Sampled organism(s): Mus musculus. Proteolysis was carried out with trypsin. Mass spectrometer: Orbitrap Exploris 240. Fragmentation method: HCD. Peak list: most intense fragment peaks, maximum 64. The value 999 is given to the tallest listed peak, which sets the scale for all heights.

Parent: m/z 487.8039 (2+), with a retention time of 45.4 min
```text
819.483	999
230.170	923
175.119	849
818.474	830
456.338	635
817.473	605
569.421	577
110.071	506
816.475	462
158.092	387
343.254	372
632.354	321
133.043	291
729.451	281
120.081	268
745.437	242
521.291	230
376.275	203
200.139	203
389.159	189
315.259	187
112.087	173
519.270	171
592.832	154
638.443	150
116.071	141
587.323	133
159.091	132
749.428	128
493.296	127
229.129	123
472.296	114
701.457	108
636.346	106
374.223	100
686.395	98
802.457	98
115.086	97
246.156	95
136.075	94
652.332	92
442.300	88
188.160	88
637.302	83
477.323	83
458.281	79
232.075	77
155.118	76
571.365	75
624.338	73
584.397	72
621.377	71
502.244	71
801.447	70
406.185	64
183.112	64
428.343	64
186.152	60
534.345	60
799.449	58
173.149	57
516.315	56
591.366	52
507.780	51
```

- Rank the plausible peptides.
  [TMT6plex]-LLAAMAR
Certainty: 85%
Alternative assignments: none of these, 15%

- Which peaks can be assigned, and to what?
  - 112.09: immonium R-NH3
- 158.09: y1-NH3
- 175.12: y1
- 229.13: y2-NH3
- 230.17: intact tag
- 246.16: y2
- 315.26: a1
- 343.25: b1
- 428.34: a2
- 456.34: b2
- 502.24: y5-NH3
- 519.27: y5
- 632.35: y6
- 701.46: a5
- 729.45: b5

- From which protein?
  Oxysterol-binding protein-related protein 1 (Osbpl1a, Q91XL9), residues 24 to 30.

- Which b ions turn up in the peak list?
  b1, b2 and b5.

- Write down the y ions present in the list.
  y1, y2, y5 and y6.